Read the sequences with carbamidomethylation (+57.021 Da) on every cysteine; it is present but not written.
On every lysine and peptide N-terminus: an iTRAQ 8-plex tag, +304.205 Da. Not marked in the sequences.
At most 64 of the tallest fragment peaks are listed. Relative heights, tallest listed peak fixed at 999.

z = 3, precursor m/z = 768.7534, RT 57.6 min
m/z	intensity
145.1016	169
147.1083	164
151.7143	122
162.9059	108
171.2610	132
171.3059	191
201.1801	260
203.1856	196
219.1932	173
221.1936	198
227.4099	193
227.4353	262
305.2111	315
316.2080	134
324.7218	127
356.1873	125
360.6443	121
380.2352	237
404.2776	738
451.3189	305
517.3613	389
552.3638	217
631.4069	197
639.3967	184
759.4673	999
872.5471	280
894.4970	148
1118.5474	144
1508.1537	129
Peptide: VINQILTEM[Oxidation]DGMSTK
Assignment confidence: tentative, 55%
Close rivals: VINQILTEMDGM[Oxidation]STK - tentative, 45%
The doubt is over which residue is modified.
Observed mass: 2303.238 Da
Explained peaks (first sequence): 451.3189 is y_1, 552.3638 is y_2, 639.3967 is y_3, 404.2776 is b_1, 517.3613 is b_2, 631.4069 is b_3, 759.4673 is b_4, 872.5471 is b_5, 305.2111 is tag ion

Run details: The sample originates from Capra hircus. Sample details: strain: Anhui white goat; material: ovary; itraq mix: prepubertal and pubertal ovaries. The peptides result from digestion with trypsin. Note that the instrument was Q Exactive HF.